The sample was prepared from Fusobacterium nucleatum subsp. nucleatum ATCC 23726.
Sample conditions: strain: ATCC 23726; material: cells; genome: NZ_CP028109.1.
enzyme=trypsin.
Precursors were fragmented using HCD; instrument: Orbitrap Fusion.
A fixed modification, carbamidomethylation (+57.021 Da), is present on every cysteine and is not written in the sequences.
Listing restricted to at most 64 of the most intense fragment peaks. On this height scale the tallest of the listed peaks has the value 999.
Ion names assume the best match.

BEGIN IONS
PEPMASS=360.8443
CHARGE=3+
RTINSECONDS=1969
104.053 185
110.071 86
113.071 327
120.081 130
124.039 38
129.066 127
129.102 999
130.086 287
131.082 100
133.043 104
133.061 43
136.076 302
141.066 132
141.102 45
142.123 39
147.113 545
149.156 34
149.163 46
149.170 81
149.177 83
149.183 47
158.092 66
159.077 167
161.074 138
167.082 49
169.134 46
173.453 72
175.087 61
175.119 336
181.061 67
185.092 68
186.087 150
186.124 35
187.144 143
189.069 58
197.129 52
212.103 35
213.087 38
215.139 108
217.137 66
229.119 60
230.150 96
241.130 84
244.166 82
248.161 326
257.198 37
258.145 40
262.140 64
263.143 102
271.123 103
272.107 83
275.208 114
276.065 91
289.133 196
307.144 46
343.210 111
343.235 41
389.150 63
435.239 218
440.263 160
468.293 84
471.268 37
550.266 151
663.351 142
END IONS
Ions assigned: {"129.10": "y1-H2O", "147.11": "y1", "130.09": "y1-NH3", "435.24": "y3", "104.05": "immonium M", "159.08": "b2", "550.27": "y4", "186.09": "int. GAG", "663.35": "y5", "141.07": "b2-H2O", "275.21": "y2", "133.04": "immonium C(cam)", "131.08": "a2", "389.15": "int. LDC", "257.20": "y2-H2O", "212.10": "b3-H2O"}
Matches: {"TGAGMLDCKK": "almost certain, 99%"}
Molecular formula: C43H77N13O15S2; Precursor error: +0.7 ppm; Backbone bonds with an ion: 6 of 9; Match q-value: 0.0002; Precursor neutral mass: 1079.511 Da; Order not fixed by the main ion series: T1-G2, A3-M5